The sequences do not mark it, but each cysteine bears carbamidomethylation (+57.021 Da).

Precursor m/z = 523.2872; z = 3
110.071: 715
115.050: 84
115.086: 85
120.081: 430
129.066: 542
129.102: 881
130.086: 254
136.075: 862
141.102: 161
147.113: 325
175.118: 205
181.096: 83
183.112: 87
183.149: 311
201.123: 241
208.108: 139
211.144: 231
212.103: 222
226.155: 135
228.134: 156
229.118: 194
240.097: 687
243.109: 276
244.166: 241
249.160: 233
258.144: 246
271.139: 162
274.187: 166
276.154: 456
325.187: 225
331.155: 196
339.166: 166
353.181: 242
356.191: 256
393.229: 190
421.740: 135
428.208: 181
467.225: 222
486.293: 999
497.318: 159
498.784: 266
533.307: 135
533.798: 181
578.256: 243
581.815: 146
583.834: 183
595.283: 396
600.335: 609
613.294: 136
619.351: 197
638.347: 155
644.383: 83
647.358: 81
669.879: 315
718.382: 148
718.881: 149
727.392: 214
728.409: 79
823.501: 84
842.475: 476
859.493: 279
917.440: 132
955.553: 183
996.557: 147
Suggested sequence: EQLNQIK(gg)NPIEK
Estimated confidence: 99%
Modified residues: a diglycine remnant of ubiquitin on K7; Calculated monoisotopic mass: 1566.8366 Da; Error: +2.0 ppm; Matched intensity: 42%
Peak labels:
486.293,y4
129.102,y1-H2O
240.097,b2-H2O
600.335,y5
842.475,y6
276.154,y2
595.283,b5-H2O
147.113,y1
356.191,internal-QLN
130.086,y1-NH3
258.144,y2-H2O
353.181,b3-H2O
325.187,internal-NPI
467.225,b4-H2O
955.553,y7
533.798,y8-NH3^2+
613.294,b5
421.740,y6^2+
533.307,y8-H2O^2+
647.358,y10-NH3^2+

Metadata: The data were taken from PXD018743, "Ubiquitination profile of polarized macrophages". Sample from Mus musculus. Cleavage enzyme: trypsin. Instrument: Q Exactive; fragmentation: HCD.